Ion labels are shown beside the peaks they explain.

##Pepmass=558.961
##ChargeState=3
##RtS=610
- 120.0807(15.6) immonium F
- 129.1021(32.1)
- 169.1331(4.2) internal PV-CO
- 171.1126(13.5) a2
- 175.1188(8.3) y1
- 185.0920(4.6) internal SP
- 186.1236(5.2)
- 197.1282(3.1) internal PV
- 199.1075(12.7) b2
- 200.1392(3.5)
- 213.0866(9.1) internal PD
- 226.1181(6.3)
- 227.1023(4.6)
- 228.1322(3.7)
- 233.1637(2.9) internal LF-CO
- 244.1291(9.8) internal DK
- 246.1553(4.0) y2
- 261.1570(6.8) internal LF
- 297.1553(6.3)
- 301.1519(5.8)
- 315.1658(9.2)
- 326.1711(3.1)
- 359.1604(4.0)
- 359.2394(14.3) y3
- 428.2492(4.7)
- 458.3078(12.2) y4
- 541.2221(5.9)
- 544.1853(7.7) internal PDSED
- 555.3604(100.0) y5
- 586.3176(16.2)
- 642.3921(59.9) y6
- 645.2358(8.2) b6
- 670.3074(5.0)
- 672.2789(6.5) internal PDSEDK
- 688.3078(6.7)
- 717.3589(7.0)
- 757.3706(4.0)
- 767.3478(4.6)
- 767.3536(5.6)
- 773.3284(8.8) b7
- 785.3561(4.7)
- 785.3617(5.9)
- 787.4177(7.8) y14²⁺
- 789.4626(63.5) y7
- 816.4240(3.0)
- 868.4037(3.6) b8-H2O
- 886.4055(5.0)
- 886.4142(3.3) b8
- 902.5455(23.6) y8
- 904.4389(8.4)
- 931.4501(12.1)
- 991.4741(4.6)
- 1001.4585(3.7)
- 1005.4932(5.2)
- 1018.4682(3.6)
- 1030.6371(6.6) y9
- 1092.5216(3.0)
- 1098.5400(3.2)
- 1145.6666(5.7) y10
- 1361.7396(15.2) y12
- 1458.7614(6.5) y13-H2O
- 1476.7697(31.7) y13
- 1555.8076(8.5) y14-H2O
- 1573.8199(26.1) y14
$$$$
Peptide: TPDSEDKLFSPVIAR, 99%
Modified residues: none | Molecular formula: C74H119N19O25 | Share of listed intensity explained: 71% | Backbone bonds with an ion: 13 of 14 | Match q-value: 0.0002 | Residues the ladder does not order: S4-E5

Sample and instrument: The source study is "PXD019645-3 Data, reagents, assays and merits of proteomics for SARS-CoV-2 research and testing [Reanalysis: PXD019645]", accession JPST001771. Sample details: material: cells. Proteins were cut into peptides with trypsin. Spectra from Orbitrap Fusion Lumos.